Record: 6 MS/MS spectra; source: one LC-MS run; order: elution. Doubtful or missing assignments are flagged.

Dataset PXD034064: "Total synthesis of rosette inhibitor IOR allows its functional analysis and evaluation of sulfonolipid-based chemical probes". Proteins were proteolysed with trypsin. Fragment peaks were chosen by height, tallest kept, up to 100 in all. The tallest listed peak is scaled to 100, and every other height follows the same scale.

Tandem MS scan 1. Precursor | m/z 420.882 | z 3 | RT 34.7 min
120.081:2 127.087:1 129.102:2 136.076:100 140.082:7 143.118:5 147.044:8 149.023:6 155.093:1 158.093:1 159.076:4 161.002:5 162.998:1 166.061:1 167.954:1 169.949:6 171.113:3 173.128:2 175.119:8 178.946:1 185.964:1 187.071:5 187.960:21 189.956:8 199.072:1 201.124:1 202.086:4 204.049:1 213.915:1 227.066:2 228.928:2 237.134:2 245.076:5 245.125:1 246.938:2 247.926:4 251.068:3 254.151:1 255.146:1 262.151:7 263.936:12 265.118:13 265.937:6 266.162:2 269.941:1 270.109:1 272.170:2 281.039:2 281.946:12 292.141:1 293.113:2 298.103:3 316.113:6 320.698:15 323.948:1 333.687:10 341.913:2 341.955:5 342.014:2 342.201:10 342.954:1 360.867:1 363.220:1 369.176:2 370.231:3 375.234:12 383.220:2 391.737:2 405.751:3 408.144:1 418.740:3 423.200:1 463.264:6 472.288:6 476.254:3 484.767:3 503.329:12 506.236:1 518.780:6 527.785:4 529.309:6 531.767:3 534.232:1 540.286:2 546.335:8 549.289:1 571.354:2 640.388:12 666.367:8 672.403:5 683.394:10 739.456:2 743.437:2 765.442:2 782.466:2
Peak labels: 136.076: immonium Y, 143.118: internal-AV-CO, 158.093: y1-NH3, 159.076: internal-DA-CO, 171.113: internal-AV, 173.128: internal-LS-CO, 175.119: y1, 187.071: internal-DA, 201.124: internal-LS, 227.066: internal-ED-H2O, 237.134: internal-VH, 245.076: internal-ED, 245.125: y2-NH3, 262.151: y2, 265.118: a2, 293.113: b2, 298.103: internal-EDA-H2O, 316.113: internal-EDA, 333.687: y5-NH3 2+, 342.201: y5 2+, 375.234: y3, 383.220: y6-NH3 2+, 391.737: y6 2+, 408.144: b3, 418.740: y7-NH3 2+, 423.200: internal-DAVH, 476.254: y8-NH3 2+, 484.767: y8 2+, 529.309: y4-NH3, 540.286: y9-H2O 2+, 546.335: y4, 549.289: y9 2+, 666.367: y5-NH3, 683.394: y5, 765.442: y6-NH3, 782.466: y6
Match: YEDAVHK(+43.01)LSR (0.85)
Molecular formula: C54H85N17O18 | Cleavages seen: 9 of 9 | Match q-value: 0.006 | Neutral mass: 1259.624 Da

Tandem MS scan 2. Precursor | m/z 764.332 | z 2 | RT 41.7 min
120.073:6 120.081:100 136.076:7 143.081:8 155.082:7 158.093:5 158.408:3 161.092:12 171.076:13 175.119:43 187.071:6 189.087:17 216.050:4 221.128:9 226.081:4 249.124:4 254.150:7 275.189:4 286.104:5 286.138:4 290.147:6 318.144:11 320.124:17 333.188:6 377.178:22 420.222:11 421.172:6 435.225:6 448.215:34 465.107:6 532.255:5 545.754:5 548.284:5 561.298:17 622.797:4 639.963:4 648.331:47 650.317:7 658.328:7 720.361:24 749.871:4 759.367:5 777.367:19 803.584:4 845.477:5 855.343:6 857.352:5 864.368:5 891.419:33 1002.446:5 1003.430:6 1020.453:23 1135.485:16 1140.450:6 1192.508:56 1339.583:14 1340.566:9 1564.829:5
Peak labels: 120.081: immonium F, 158.093: y1-NH3, 161.092: a2, 171.076: b2-H2O, 175.119: y1, 189.087: b2, 221.128: internal-TF-CO, 249.124: internal-TF, 290.147: y2, 318.144: b3-H2O, 320.124: internal-FGD, 377.178: y3, 421.172: internal-TFGD, 448.215: y4, 561.298: y5, 648.331: y6, 759.367: y7-H2O, 777.367: y7, 891.419: y8, 1002.446: y9-H2O, 1003.430: y9-NH3, 1020.453: y9, 1135.485: y10, 1192.508: y11, 1339.583: y12
Match: STFGDENESIASDR (0.99)
Molecular formula: C61H94N18O28 | Cleavages seen: 12 of 13 | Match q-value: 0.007 | Neutral mass: 1526.649 Da

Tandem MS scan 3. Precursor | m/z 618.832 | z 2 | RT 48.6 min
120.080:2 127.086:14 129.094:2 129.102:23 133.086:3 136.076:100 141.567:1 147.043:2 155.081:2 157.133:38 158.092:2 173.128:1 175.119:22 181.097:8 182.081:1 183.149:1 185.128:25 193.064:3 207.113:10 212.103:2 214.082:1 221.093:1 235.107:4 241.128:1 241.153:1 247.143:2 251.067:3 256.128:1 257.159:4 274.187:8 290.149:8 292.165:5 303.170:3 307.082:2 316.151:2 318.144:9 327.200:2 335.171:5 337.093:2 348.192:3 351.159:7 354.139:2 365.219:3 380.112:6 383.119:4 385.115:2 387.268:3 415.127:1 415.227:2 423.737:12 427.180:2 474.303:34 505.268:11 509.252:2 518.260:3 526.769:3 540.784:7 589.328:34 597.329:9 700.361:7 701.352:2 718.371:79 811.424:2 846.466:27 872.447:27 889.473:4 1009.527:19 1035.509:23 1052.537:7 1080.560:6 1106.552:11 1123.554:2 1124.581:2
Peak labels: 136.076: immonium Y, 157.133: a2, 158.092: y1-NH3, 175.119: y1, 185.128: b2, 207.113: internal-AY-CO, 235.107: internal-AY, 257.159: y2-NH3, 274.187: y2, 316.151: internal-DSI, 335.171: internal-YK(+43.01), 348.192: b3, 387.268: y3, 474.303: y4, 518.260: y8-NH3 2+, 526.769: y8 2+, 589.328: y5, 700.361: y6-H2O, 701.352: y6-NH3, 718.371: y6, 872.447: y7-NH3, 889.473: y7, 1035.509: y8-NH3, 1052.537: y8, 1106.552: y9-NH3
Match: LAYK(+43.01)EDSIVR (0.85)
Molecular formula: C54H89N15O18 | Cleavages seen: 8 of 9 | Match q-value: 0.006 | Neutral mass: 1235.649 Da

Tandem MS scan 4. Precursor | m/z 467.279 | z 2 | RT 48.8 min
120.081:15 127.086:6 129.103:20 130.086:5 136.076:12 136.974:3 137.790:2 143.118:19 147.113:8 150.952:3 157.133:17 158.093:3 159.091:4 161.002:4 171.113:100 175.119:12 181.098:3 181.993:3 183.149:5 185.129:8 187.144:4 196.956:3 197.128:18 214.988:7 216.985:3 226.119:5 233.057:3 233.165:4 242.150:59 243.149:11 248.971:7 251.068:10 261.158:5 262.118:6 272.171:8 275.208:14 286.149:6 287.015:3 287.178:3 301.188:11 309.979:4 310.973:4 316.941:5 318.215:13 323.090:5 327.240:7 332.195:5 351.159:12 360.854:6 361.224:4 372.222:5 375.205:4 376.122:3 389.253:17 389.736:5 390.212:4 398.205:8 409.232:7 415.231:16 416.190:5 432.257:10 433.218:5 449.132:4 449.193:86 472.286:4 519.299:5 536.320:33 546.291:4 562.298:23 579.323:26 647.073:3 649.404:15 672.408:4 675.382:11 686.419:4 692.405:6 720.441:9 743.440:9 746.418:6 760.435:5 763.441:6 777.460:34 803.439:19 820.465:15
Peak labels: 120.081: immonium F, 129.103: y1-H2O, 130.086: y1-NH3, 143.118: a2, 147.113: y1, 171.113: b2, 242.150: b3, 301.188: y2-NH3, 318.215: y2, 332.195: internal-ALF, 375.205: internal-LFN, 415.231: y3-NH3, 432.257: y3, 433.218: internal-FNK(+43.01), 562.298: y4-NH3, 579.323: y4, 675.382: y5-NH3, 692.405: y5, 746.418: y6-NH3, 763.441: y6, 803.439: y7-NH3, 820.465: y7
Match: LGALFNK(+43.01)K (0.90)
Molecular formula: C43H72N12O11 | Cleavages seen: 7 of 7 | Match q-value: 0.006 | Neutral mass: 932.543 Da

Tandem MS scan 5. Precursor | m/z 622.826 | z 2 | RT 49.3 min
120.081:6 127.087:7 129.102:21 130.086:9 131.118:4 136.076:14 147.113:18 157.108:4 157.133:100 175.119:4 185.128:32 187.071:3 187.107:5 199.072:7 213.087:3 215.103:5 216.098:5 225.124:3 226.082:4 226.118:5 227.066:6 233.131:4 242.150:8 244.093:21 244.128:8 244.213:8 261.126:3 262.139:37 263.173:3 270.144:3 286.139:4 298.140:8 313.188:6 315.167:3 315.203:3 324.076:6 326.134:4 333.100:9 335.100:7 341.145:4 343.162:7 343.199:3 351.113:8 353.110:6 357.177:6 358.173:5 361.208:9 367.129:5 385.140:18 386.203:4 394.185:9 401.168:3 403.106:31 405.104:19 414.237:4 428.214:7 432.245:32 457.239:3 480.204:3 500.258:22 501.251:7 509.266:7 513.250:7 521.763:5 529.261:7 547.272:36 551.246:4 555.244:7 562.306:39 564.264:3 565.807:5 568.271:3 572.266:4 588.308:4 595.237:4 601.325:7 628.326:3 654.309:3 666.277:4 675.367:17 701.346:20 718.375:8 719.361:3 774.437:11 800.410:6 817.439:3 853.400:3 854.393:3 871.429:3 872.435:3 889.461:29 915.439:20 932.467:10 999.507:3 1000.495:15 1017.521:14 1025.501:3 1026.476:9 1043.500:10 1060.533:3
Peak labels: 129.102: y1-H2O, 130.086: y1-NH3, 147.113: y1, 157.133: a2, 185.128: b2, 187.071: internal-DA, 187.107: internal-DV-CO, 215.103: internal-DV, 216.098: internal-QD-CO, 242.150: internal-LQ, 244.093: internal-QD, 244.128: y2-H2O, 262.139: y2, 286.139: internal-DAV, 313.188: b3, 343.162: internal-QDV, 343.199: y3-H2O, 357.177: internal-LQD, 358.173: internal-K(+43.01)DA, 361.208: y3, 386.203: internal-DVK(+43.01), 401.168: internal-DAVD, 414.237: y4-H2O, 428.214: b4, 432.245: y4, 457.239: internal-VK(+43.01)DA, 509.266: b5-H2O, 521.763: y9-H2O 2+, 529.261: y5-H2O, 547.272: y5, 701.346: y6-NH3, 718.375: y6, 800.410: y7-NH3, 817.439: y7, 915.439: y8-NH3, 932.467: y8, 1043.500: y9-NH3, 1060.533: y9
Match: ALQDVK(+43.01)DAVDK (0.50); or AIQDVK(+43.01)DAVDK (0.30); or (+43.01)-ALQDVKDAVDK (0.05)
Neutral mass: 1243.637 Da

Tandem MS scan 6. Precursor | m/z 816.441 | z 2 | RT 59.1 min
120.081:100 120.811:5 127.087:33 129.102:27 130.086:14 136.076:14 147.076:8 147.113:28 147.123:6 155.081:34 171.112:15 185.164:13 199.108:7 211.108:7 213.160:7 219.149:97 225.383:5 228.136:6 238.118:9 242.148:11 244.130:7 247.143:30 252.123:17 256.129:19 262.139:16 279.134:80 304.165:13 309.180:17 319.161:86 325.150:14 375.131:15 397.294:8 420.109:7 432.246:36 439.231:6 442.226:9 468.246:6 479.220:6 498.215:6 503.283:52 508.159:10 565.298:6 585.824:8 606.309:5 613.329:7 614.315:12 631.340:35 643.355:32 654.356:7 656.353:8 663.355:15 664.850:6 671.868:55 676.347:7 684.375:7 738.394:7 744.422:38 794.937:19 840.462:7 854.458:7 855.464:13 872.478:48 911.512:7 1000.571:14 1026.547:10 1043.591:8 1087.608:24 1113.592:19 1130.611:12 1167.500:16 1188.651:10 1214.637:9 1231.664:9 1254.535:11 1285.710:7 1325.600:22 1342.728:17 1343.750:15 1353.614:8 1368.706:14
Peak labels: 120.081: immonium F, 127.087: internal-GP-CO, 129.102: y1-H2O, 130.086: y1-NH3, 147.113: y1, 155.081: internal-GP, 171.112: internal-LG, 199.108: internal-PT, 219.149: a2, 238.118: internal-GPT-H2O, 242.148: internal-QL, 244.130: y2-H2O, 247.143: b2, 256.129: internal-GPT, 262.139: y2, 304.165: b3, 319.161: y3, 432.246: y4, 503.283: y5, 565.298: b10 2+, 613.329: y6-H2O, 614.315: y6-NH3, 631.340: y6, 656.353: y12-NH3 2+, 664.850: y12 2+, 684.375: y13-H2O 2+, 744.422: y7, 854.458: y8-H2O, 855.464: y8-NH3, 872.478: y8, 1026.547: y9-NH3, 1043.591: y9, 1113.592: y10-NH3, 1130.611: y10, 1214.637: y11-NH3, 1231.664: y11, 1368.706: y13-NH3
Match: FVGPTSK(+43.01)QLQALGDK (0.85)
Molecular formula: C72H118N20O23 | Cleavages seen: 13 of 14 | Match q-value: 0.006 | Neutral mass: 1630.867 Da